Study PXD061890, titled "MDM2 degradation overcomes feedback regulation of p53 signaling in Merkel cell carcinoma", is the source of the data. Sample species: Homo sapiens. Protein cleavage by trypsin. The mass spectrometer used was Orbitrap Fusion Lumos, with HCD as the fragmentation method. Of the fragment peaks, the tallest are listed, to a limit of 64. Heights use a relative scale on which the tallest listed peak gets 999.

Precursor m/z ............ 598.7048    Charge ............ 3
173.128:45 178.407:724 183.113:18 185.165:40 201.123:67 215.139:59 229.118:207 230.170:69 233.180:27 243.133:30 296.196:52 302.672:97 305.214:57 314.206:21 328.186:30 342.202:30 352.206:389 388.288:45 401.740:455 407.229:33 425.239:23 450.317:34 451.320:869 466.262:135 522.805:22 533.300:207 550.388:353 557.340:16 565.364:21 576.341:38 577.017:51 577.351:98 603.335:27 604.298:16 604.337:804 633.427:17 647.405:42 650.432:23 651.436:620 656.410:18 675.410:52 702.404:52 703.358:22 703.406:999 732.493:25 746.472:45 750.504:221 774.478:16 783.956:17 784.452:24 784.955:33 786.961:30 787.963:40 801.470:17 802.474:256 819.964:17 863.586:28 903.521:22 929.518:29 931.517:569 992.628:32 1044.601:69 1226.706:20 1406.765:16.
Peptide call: (+304.21)-GGNAVVELVTVK(+304.21) - 0.99
Modifications: a TMTpro tag on the N-terminus and a TMTpro tag on K12
Calculated monoisotopic mass: 1793.0908 Da
Cleavages seen: 9 of 11
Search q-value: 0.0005
Observed mass: 1793.093 Da
Order taken from the database: G1-N3
Fragment annotation: 451.320 (y1), 550.388 (y2), 651.436 (y3), 750.504 (y4), 863.586 (y5), 992.628 (y6), 533.300 (b3), 604.337 (b4), 703.406 (b5), 802.474 (b6), 931.517 (b7), 1044.601 (b8), 633.427 (y3-H2O), 732.493 (y4-H2O), 1226.706 (b10-H2O), 576.341 (a4), 675.410 (a5), 774.478 (a6), 903.521 (a7), 173.128 (int(VT-CO)), 183.113 (int(VT-H2O)), 201.123 (int(VT)), 215.139 (int(EL-CO)), 229.118 (int(VE)), 243.133 (int(EL)), 296.196 (int(LVT-H2O)), 314.206 (int(LVT)), 328.186 (int(VVE)), 342.202 (int(VEL)), 305.214 (tag ion)